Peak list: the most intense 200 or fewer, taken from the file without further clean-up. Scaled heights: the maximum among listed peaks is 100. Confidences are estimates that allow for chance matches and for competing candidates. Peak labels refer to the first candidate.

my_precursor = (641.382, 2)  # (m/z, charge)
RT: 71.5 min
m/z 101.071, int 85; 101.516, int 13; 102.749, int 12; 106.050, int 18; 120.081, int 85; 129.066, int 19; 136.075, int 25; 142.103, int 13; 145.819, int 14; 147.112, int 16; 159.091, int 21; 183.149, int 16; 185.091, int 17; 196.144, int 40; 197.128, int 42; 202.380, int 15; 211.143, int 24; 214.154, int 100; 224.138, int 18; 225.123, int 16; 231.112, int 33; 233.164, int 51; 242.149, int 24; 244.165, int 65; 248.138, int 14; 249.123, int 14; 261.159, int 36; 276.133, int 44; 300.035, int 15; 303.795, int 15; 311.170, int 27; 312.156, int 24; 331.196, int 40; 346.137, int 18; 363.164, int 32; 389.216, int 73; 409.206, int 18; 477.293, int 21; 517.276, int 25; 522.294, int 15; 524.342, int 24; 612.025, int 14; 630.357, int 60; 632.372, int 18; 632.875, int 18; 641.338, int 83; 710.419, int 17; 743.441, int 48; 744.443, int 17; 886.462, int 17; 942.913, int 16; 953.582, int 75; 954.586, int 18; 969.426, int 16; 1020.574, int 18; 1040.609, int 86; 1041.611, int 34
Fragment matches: y1 +K = 147.112 | y2 +P = 244.165 | y3 +S = 331.196 | y4 +W = 517.276 | y5 +L = 630.357 | y6 +I = 743.441 | y8 +PL = 953.582 | y8^2 = 477.293 | y9 +S = 1040.609 | b2 +QI = 242.149 | b2-18 = 224.138 | b2-17 = 225.123 | b3-18 = 311.170 | b3-17 = 312.156 | b4-17 = 409.206 | b5-17 = 522.294 | b9-18 = 1020.574 | a1 = 101.071 | a2 = 214.154 | p-18^2 = 632.372 | PL-28 internal = 183.149 | SP internal = 185.091 | PL internal = 211.143 | PLILWS internal = 710.419 | immonium W = 159.091 | p-18^2+i = 632.875 | y6+i = 744.443 | y8+i = 954.586 | y9+i = 1041.611
Sequence: QISPLILWSPK
P(correct): 99%
PTMs: none
Elemental formula: C62H100N14O15
Cleavages seen: 8 of 10
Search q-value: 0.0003
Protein: Proteasome assembly chaperone 1 (LOC116290242, A0A6P8HKH7)

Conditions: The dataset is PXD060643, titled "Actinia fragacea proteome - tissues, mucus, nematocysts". The sample originates from Actinia fragacea. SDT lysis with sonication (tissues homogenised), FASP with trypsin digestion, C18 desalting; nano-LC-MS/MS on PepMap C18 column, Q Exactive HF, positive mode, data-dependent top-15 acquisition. Recorded for this sample: material: nematocysts; extract: SDT buffer protein extract, trypsin digest. The peptides result from digestion with trypsin. Tandem mass spectra were obtained on Q Exactive HF.